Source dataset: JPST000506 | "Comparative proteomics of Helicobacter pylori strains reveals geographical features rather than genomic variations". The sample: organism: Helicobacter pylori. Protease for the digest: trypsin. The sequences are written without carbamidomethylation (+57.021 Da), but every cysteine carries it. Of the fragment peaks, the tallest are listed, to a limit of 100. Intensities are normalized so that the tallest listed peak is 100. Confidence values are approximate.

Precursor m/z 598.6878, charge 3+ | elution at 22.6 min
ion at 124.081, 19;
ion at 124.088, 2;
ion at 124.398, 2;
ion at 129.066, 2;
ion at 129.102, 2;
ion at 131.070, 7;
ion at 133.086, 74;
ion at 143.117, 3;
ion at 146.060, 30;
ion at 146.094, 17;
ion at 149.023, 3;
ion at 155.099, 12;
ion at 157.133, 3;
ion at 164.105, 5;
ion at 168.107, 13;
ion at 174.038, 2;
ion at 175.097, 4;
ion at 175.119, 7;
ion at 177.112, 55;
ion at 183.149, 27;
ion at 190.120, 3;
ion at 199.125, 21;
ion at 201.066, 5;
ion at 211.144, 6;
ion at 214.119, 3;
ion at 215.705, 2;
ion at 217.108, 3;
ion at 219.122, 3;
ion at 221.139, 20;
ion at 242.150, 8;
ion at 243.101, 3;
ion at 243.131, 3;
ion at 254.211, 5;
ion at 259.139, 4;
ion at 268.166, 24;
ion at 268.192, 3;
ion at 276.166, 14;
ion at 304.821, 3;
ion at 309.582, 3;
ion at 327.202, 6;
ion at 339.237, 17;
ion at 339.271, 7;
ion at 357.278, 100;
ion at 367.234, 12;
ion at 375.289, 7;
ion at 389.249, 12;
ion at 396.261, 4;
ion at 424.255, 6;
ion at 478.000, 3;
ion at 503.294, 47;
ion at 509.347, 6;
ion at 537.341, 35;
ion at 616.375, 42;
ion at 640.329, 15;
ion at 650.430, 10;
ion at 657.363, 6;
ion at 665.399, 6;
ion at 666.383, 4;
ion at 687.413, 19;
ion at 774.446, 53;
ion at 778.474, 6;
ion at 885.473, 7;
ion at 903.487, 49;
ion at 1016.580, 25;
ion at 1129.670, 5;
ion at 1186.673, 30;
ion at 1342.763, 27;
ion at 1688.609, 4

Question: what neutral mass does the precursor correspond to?
A neutral mass of 1793.042 Da follows from (m/z − 1.00728) × 3.

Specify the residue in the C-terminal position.
Arginine (R)

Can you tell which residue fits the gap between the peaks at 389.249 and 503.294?
Observed 114.045, residue mass 114.043, matched to asparagine (N).

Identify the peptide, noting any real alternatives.
GAIPIGVGLIESAINLTR 0.99

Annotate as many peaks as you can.
175.119 is y1+ +R, 276.166 is y2+ +T, 389.249 is y3+ +L, 503.294 is y4+ +N, 616.375 is y5+ +I, 687.413 is y6+ +A, 774.446 is y7+ +S, 903.487 is y8+ +E, 1016.580 is y9+ +I, 1129.670 is y10+ +L, 1186.673 is y11+ +G, 1342.763 is y13+ +GV, 129.066 is b2+ +GA, 242.150 is b3+ +I, 665.399 is b8+, 778.474 is b9+ +L, 259.139 is y2-NH3+, 885.473 is y8-H2O+, 214.119 is int. GVG, 268.166 is int. PIG, 327.202 is int. IGVG, 367.234 is int. PIGV, 424.255 is int. PIGVG, 537.341 is int. PIGVGL

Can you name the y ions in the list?
y1, y2, y3, y4, y5, y6, y7, y8, y9, y10, y11 and y13.

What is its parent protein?
Purine-nucleoside phosphorylase (F7218_02830, A0A7K1NZK8, Helicobacter pylori), residues 13 to 30 (other genes whose proteins hold it: 3).

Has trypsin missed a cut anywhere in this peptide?
None.

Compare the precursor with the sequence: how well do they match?
The error is +0.3 ppm relative to the theoretical m/z of 598.6876.